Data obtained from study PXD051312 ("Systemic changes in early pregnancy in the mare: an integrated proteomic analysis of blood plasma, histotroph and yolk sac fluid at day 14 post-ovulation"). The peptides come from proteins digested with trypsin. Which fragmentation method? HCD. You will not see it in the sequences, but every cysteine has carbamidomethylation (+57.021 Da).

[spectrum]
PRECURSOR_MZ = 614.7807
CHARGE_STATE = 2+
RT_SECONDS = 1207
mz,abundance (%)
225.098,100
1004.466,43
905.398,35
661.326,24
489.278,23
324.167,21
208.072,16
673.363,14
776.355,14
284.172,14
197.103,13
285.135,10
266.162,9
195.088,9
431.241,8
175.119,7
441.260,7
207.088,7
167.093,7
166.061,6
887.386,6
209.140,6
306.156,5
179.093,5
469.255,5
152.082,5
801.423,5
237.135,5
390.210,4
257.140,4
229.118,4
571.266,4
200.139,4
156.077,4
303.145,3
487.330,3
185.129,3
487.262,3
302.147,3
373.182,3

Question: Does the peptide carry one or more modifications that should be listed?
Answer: No modifications to list.

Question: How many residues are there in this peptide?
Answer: 12 residues.

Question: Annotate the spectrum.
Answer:
- 175.119: y_1 +R
- 390.210: y_4 +AGS
- 489.278: y_5 +V
- 661.326: y_7 +GD
- 776.355: y_8 +D
- 905.398: y_9 +E
- 1004.466: y_10 +V
- 571.266: y_11++ +H
- 225.098: b_2 +SH
- 324.167: b_3 +V
- 302.147: y_3-NH3
- 373.182: y_4-NH3
- 887.386: y_9-H2O
- 207.088: b_2-H2O
- 306.156: b_3-H2O
- 197.103: a_2
- 209.140: int HV-CO
- 229.118: int VE
- 237.135: int HV

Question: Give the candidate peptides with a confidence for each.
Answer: SHVEDGDVAGSR
Conf.: 0.99
Alternatives: nothing close

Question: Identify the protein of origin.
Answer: Ribosome-binding protein 1 (RRBP1, F7D6P8), residues 1284 to 1295.